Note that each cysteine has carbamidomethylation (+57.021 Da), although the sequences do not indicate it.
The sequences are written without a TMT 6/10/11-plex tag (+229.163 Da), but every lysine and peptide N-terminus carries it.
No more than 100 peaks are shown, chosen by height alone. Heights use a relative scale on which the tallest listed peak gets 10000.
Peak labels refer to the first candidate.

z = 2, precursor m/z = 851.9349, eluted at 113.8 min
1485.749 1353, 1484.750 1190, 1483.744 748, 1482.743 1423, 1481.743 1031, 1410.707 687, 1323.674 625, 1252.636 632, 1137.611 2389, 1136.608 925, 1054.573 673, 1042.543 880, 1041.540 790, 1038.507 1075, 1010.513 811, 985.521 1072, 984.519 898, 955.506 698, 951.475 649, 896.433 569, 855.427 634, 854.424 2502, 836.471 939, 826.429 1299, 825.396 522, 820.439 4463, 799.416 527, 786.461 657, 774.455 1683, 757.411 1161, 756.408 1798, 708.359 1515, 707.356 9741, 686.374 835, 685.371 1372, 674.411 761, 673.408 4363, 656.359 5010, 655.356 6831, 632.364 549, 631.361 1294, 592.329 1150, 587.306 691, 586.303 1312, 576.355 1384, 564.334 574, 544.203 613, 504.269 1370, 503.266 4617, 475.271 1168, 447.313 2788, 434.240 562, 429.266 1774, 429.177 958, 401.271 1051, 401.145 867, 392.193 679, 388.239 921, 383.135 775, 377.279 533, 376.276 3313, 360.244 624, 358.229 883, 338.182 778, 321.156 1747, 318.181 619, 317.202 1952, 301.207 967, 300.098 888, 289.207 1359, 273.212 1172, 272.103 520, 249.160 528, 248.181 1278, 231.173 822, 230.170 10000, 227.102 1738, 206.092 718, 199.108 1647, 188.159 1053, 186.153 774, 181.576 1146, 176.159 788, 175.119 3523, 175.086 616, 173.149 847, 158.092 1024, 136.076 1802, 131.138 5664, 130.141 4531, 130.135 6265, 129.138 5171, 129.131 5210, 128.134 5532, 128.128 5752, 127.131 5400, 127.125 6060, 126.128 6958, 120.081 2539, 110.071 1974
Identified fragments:
y1: 175.119
y2: 338.182
y5: 655.356
b1: 317.202
b2: 388.239
b3: 503.266
y1-NH3: 158.092
y2-NH3: 321.156
y3-NH3: 434.240
y10-CH4SO: 1136.608
b4-CH4SO: 586.303
b5-CH4SO: 685.371
b6-CH4SO: 756.408
b8-CH4SO: 984.519
b9-CH4SO: 1041.540
a1: 289.207
a2: 360.244
a3: 475.271
int. GFL: 318.181
imm F: 120.081
imm Y: 136.076
intact tag: 230.170
reporter: 126.128
reporter: 127.125
reporter: 127.131
reporter: 128.128
reporter: 128.134
reporter: 129.131
reporter: 129.138
reporter: 130.135
reporter: 130.141
reporter: 131.138
intact tag M+1: 231.173
b3 M+1: 504.269
b4-CH4SO M+1: 587.306
y5 M+1: 656.359
b5-CH4SO M+1: 686.374
b6-CH4SO M+1: 757.411
b8-CH4SO M+1: 985.521
b9-CH4SO M+1: 1042.543
Peptide: SADM[Oxidation]VALDGFLYR
Confidence in the match: 99%
Formula: C73[13C]4H120N17[15N]O23S | Explained intensity: 59% | Backbone bonds with an ion: 6 of 12 | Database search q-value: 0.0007 | Order not fixed by the main ion series: M4-D8, G9-L11

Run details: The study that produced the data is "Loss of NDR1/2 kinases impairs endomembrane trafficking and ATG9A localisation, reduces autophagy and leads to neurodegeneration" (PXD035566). The sample originates from Mus musculus. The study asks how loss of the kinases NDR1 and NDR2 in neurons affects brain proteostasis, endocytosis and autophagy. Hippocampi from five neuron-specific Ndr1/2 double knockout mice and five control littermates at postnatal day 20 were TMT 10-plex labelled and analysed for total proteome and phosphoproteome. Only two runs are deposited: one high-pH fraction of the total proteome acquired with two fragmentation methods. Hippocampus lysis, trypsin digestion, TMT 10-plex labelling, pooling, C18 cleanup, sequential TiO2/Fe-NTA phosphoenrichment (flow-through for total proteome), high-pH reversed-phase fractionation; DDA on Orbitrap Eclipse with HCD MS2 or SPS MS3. Recorded for this sample: strain: C57BL/6J background; material: hippocampus; time: postnatal day 20; extract: total proteome (phospho-enrichment flow-through), high-pH reversed-phase fraction; tmt mix: 5 control and 5 Ndr1/2 double knockout hippocampi; fraction: high-pH fraction 4. Protease: trypsin. Which instrument and fragmentation? Orbitrap Eclipse and HCD.